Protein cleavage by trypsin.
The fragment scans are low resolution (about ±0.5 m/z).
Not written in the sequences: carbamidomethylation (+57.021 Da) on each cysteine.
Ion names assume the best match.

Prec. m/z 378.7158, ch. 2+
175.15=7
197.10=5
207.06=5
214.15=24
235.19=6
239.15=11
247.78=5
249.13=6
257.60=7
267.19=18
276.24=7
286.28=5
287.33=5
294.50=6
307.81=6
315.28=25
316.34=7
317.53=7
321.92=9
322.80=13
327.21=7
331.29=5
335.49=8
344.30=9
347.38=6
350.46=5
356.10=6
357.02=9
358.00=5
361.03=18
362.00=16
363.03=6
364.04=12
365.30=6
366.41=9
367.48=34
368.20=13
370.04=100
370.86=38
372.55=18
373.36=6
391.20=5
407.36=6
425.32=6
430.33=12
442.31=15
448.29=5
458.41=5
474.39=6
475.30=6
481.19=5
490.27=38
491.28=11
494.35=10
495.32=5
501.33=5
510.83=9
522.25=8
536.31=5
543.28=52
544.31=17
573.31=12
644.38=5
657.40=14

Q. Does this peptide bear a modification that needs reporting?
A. No modification to report.

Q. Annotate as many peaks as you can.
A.
b2-NH3 197.10
b2 214.15
y3 315.28
b3 327.21
prec-H2O^2 370.04
b4-NH3 425.32
y4 430.33
b4 442.31
y5 543.28
y5 isotope 544.31
y6 657.40

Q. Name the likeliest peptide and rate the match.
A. VNLDPAK - probable, 90%

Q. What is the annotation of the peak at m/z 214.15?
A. The m/z 214.15 peak is b2, meaning the first 2 residues (VN), charge 1+.

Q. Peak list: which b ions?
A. b2, b3 and b4.

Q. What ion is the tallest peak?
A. m/z 370.04 represents prec-H2O^2, namely the whole peptide after loss of water.